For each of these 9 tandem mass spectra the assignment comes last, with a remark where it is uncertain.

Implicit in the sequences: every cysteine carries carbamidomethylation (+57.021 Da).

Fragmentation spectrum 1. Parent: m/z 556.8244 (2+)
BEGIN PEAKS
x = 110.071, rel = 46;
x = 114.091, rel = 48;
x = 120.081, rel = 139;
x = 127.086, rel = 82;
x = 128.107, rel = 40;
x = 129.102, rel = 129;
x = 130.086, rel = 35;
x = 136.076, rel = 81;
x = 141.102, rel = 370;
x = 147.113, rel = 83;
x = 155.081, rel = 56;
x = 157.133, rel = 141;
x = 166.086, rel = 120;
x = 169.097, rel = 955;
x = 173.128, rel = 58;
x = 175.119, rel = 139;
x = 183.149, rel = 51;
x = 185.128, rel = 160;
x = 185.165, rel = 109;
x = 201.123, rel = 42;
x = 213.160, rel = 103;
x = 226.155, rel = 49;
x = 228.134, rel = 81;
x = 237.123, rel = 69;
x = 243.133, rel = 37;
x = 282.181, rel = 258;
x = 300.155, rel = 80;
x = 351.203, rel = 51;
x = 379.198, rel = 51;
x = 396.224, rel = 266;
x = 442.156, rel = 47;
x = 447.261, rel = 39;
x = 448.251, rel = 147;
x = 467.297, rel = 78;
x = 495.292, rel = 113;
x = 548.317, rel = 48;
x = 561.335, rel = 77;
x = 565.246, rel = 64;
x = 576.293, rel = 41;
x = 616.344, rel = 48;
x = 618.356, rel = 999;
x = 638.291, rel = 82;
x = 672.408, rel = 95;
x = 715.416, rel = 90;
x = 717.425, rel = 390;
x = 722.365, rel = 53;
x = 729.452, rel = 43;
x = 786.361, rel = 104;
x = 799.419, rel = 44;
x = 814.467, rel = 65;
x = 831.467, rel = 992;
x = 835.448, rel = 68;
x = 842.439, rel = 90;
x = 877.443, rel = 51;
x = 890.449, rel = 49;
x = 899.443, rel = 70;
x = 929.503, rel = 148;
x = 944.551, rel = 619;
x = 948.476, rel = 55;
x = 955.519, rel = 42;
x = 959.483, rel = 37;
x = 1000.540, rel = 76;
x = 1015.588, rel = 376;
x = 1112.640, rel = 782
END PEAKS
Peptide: none found

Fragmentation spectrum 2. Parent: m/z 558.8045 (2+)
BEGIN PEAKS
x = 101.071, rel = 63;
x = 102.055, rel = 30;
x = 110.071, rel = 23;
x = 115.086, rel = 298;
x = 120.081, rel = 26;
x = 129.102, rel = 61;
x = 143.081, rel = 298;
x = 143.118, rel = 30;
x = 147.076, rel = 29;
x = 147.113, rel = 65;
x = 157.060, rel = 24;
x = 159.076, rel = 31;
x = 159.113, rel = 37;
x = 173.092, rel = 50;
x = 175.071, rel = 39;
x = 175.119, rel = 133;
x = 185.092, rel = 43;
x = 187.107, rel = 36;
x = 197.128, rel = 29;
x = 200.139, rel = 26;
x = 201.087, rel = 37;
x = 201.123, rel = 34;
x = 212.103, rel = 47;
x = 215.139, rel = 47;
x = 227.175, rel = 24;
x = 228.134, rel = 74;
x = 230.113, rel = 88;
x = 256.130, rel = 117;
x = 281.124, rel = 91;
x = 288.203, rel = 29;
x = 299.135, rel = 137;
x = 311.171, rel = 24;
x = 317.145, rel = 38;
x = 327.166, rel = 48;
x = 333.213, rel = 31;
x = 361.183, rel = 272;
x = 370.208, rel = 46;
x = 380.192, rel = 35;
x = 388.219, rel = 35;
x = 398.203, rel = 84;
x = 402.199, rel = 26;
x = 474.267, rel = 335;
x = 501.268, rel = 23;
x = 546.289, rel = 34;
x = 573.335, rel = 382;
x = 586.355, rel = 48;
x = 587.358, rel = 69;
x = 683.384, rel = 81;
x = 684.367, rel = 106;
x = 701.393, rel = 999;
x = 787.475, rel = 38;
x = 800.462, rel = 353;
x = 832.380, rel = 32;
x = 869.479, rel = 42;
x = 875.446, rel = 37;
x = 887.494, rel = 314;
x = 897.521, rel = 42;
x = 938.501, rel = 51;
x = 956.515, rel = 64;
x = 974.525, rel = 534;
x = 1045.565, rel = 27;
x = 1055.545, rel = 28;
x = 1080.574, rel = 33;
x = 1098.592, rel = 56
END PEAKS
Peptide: no peptide assigned

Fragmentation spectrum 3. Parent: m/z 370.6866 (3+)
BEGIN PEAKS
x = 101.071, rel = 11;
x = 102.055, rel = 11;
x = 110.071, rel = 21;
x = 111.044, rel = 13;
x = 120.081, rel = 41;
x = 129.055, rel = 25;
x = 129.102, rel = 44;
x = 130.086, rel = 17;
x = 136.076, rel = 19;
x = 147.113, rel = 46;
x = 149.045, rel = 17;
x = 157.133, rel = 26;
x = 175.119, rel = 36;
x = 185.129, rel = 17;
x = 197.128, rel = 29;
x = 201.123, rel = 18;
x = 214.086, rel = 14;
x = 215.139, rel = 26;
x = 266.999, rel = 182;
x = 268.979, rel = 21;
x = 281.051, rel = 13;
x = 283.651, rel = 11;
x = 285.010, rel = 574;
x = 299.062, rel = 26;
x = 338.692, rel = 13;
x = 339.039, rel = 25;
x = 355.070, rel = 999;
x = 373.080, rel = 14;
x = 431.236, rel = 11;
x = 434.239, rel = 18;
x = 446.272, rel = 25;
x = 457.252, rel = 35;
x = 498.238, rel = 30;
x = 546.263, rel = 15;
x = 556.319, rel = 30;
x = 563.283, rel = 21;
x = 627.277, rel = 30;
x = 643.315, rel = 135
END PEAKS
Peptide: no confident match

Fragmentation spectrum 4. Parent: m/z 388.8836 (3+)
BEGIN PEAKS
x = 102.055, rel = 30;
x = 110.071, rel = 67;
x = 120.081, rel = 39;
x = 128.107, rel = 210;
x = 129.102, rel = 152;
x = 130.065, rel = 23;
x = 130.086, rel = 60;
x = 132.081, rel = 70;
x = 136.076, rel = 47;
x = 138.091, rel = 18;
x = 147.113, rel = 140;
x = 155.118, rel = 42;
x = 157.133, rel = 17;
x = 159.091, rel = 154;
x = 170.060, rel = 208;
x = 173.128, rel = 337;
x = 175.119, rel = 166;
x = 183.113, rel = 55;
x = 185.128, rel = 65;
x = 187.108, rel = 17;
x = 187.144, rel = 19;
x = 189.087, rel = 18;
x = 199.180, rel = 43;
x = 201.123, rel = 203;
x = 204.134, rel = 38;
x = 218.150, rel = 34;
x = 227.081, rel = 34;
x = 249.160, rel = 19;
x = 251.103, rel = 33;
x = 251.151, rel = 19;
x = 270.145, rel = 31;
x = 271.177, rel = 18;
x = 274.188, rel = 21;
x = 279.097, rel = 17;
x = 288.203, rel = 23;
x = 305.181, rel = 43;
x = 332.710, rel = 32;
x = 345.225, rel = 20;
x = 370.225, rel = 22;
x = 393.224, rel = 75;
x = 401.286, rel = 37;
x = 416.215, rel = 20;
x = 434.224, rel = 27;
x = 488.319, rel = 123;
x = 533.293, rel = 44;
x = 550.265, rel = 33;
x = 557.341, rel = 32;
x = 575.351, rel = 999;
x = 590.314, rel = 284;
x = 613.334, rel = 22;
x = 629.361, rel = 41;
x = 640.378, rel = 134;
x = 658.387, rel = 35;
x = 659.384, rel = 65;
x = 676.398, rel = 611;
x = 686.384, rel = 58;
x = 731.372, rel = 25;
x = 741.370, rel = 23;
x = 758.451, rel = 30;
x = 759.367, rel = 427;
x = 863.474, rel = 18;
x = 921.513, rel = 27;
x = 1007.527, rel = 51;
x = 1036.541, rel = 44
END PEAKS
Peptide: KDYVDQLKR
ID confidence: 75%
Not ruled out: n/a
Ions assigned: y1 = 175.119 | y5 = 659.384 | Imm-Y = 136.076 | y8 = 1036.541 | y6 = 758.451 | y7 = 921.513

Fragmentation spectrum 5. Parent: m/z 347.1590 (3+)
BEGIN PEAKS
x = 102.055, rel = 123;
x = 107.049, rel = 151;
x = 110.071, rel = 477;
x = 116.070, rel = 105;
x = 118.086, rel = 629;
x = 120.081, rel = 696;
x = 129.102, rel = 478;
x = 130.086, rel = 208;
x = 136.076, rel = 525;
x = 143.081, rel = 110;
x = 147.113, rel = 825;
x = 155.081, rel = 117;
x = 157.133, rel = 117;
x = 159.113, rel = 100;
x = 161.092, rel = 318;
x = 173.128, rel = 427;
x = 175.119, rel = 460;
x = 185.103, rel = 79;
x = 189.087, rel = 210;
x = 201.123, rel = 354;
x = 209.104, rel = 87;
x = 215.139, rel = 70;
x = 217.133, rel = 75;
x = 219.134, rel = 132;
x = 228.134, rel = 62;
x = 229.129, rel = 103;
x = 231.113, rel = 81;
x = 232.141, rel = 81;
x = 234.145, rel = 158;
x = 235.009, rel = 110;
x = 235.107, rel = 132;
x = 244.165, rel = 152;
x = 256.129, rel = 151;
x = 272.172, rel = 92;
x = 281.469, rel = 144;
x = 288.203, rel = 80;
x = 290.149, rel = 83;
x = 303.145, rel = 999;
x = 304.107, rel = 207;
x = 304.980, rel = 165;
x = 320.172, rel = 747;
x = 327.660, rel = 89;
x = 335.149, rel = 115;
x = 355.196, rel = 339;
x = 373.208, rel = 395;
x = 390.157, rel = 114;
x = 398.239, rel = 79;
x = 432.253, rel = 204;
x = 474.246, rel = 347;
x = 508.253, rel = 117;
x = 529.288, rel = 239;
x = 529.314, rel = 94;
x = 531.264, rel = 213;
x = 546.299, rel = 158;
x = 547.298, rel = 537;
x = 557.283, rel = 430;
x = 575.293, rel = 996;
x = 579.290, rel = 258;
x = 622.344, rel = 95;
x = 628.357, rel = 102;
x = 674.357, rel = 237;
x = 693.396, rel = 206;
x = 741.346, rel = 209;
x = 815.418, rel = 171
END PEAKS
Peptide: unidentified

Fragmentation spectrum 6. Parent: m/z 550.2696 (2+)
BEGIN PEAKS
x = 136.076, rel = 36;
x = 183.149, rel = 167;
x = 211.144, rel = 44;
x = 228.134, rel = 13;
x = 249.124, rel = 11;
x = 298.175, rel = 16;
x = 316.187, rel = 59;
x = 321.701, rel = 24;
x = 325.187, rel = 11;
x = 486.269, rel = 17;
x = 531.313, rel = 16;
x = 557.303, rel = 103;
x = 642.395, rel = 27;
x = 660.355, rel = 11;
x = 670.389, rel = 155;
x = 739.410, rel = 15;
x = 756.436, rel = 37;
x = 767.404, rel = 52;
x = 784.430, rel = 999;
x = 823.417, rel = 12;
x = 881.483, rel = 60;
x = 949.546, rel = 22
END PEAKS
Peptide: no reliable match

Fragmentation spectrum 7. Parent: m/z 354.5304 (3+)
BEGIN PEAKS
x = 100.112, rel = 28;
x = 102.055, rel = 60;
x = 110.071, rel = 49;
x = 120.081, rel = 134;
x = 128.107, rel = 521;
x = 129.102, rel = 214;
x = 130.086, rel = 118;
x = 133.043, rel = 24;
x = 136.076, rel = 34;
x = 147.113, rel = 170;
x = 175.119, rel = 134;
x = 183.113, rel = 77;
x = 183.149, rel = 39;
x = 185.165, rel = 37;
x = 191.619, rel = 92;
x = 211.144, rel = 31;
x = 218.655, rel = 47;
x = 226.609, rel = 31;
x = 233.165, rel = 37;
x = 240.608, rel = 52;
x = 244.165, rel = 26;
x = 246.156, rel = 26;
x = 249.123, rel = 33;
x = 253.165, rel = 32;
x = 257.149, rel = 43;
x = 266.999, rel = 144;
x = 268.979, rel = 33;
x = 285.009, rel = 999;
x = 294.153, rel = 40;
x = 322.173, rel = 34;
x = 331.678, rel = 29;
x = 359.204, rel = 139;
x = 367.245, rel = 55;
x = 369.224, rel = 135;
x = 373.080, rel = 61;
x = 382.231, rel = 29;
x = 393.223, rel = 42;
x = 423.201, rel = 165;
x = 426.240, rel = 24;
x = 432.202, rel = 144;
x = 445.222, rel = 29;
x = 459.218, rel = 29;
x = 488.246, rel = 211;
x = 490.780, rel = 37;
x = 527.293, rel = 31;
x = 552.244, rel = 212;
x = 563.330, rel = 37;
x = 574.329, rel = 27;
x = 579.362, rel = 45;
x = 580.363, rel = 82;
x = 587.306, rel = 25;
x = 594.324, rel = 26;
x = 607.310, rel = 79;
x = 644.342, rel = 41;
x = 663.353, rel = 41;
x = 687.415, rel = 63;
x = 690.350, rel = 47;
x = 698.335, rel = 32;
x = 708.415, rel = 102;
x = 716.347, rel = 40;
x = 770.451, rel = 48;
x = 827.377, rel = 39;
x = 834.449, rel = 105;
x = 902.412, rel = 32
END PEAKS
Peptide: QVM(+15.99)IRPSSK
ID confidence: 75%
Not ruled out: n/a
Ions assigned: y1-H2O = 129.102 | b4 = 488.246 | y1 = 147.113 | y1-NH3 = 130.086 | y7 = 834.449 | y6 = 687.415 | y7-CH4SO = 770.451 | y5 = 574.329

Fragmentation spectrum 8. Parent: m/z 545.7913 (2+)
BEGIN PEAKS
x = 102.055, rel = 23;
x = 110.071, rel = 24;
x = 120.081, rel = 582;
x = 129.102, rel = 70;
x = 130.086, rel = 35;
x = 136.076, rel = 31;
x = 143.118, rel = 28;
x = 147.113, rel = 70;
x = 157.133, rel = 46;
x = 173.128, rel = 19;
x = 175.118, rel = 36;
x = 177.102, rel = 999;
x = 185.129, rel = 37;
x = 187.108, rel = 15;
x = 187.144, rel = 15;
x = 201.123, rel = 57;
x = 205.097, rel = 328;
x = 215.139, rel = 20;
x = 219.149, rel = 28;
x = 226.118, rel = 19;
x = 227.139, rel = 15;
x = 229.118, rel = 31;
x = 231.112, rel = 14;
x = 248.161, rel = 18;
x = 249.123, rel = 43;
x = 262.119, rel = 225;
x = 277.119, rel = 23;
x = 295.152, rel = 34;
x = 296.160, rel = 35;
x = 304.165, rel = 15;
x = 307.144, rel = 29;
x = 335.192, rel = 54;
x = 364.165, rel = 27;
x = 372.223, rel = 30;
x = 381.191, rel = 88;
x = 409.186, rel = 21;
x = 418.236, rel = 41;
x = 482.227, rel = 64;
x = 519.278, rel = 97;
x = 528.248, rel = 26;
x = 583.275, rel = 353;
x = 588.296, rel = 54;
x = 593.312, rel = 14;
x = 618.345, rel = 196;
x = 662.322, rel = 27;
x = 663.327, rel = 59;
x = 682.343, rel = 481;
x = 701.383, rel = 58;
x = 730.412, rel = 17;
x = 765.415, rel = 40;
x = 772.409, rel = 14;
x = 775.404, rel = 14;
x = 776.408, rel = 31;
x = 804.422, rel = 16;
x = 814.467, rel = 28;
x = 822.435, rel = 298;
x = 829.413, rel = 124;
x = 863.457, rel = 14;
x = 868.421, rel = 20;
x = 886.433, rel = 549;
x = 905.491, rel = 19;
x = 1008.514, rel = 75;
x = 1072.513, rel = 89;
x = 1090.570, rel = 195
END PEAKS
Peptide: EFIIDTPQK
ID confidence: 55%
Not ruled out: n/a
Ions assigned: Imm-F = 120.081 | precursor = 1090.570 | y1-H2O = 129.102 | y1 = 147.113 | y6 = 701.383 | y5 = 588.296 | a2 = 249.123 | y1-NH3 = 130.086 | y3 = 372.223 | y7 = 814.467 | b2 = 277.119 | a1 = 102.055

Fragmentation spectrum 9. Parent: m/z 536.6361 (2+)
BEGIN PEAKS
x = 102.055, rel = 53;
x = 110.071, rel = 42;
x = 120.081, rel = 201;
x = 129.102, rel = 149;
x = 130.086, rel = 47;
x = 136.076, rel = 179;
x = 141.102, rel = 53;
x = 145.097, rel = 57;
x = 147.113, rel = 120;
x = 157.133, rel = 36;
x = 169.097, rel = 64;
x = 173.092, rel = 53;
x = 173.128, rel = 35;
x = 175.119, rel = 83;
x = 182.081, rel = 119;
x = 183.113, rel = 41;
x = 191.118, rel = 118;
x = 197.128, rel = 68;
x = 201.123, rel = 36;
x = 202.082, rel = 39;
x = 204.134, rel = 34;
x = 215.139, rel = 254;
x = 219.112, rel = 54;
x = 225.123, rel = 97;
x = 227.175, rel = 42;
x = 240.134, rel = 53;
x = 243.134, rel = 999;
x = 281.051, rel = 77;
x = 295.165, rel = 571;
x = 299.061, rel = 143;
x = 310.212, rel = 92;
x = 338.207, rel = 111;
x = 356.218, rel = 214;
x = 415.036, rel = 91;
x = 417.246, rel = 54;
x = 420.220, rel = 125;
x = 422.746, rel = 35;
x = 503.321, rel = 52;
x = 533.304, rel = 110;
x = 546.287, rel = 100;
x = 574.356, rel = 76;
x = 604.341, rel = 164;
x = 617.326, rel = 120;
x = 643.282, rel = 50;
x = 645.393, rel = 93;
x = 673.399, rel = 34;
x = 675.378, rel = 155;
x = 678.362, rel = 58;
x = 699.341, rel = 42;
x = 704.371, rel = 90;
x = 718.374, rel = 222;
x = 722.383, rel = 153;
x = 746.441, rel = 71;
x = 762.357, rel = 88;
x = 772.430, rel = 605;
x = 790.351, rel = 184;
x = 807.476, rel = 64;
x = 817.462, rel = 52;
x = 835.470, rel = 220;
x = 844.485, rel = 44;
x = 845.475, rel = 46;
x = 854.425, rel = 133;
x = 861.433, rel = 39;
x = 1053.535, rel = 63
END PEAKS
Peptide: unknown

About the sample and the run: Organism of origin: Nicotiana benthamiana. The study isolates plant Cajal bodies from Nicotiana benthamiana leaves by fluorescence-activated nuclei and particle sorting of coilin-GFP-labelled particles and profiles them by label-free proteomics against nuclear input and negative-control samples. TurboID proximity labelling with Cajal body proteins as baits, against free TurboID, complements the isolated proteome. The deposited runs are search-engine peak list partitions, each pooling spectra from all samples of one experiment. Enzymatic digestion was performed using trypsin. The peak lists were processed by MaxQuant, which moves fragments of known charge to their 1+ m/z.